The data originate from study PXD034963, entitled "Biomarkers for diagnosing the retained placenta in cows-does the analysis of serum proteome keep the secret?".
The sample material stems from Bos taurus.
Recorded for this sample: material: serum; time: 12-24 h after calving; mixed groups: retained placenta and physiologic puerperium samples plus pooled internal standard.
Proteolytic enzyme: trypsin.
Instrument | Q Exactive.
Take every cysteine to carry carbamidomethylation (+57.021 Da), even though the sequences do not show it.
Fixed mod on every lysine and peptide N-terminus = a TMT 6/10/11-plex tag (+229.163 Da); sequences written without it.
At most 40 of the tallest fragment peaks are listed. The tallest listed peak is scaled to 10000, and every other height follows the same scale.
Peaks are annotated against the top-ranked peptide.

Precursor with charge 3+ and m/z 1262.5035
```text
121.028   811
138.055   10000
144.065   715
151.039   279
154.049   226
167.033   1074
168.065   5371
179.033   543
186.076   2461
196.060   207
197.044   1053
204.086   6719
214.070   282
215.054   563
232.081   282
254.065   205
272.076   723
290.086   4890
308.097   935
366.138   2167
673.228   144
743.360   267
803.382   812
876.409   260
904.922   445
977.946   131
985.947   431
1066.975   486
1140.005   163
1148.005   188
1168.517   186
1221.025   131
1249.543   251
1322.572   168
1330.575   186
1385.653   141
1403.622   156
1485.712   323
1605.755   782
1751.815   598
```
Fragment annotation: nothing assigned
Putative IDs: no confident match
Observed mass: 3784.489 Da